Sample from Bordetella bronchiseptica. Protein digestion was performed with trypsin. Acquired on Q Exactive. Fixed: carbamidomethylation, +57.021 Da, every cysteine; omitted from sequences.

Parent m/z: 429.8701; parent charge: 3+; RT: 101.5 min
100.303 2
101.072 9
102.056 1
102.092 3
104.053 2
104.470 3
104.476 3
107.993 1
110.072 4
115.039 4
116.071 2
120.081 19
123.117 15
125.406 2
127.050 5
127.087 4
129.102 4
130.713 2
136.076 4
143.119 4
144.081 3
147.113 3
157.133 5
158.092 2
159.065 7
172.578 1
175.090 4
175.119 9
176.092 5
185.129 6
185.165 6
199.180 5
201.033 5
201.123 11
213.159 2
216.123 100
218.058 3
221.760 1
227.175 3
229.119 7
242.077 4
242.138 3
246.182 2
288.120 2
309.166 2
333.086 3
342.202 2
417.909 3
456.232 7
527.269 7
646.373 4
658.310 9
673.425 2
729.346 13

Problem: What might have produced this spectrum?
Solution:
1. GCDLIAMASHGR - high, 99%

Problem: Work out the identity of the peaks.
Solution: 175.12 [y1]; 456.23 [y4]; 527.27 [y5]; 658.31 [y6]; 729.35 [y7]; 218.06 [b2]; 333.09 [b3]; 158.09 [y1-NH3]; 104.05 [imm(M)]; 110.07 [imm(H)]

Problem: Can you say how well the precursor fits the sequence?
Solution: Against the calculated m/z of 429.8693, the error is +1.9 ppm.

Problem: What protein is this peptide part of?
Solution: Universal stress family protein (L490_2472, A0ABR4RI98), residues 107 to 118.

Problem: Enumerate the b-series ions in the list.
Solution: b2 and b3.

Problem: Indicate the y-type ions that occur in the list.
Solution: y1, y4, y5, y6 and y7.